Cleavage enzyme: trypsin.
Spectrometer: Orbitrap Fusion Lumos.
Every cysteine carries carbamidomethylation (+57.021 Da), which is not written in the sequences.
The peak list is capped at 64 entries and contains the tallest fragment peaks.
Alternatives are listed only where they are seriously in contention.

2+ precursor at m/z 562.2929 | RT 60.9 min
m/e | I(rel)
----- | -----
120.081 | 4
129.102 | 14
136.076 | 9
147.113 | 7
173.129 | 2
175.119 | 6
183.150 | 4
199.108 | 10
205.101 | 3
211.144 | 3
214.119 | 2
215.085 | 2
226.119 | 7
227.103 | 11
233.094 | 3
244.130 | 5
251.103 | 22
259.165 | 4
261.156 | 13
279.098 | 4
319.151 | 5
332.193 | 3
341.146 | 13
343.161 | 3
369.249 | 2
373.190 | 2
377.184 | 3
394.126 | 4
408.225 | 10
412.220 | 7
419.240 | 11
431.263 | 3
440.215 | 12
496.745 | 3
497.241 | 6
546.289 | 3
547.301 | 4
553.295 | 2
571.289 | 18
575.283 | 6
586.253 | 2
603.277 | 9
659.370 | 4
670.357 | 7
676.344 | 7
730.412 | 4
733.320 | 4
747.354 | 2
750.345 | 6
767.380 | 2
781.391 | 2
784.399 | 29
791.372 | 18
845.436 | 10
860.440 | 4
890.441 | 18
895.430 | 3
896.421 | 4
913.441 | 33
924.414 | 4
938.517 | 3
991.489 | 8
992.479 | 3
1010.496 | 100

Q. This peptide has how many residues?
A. Number of residues: 9.

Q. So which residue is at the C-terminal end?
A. Residue: lysine (K).

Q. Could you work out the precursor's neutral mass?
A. 1122.571 Da, where the mass equals 2 times (m/z − 1.00728).

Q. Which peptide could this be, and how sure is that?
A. IPENVYFNK
Estimated confidence: 0.99

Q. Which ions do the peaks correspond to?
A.
- y8, 1010.50
- y7, 913.44
- y6, 784.40
- y4, 571.29
- y1-H2O, 129.10
- int. PEN, 341.15
- y2, 261.16
- int. PENV, 440.22
- int. PE, 227.10
- int. PE-CO, 199.11
- y3, 408.23
- imm Y, 136.08
- int. PENVY, 603.28
- y5, 670.36
- y1, 147.11
- y8-NH3^2, 497.24
- int. PENVYF, 750.35
- y2-NH3, 244.13
- imm F, 120.08
- y7-NH3, 896.42
- a2, 183.15
- y7-H2O, 895.43
- int. NVY, 377.18
- int. ENV, 343.16
- y8-H2O^2, 496.75
- y8-H2O, 992.48
- b2, 211.14
- int. NV, 214.12
- b5, 553.30
- y6-NH3, 767.38
Probably mixed in: DYDALDVANK/2 at m/z 562.27, with b2 279.10, y3 332.19, b3 394.13, y4 431.26, y5 546.29, y6 659.37, y7 730.41, y8 845.44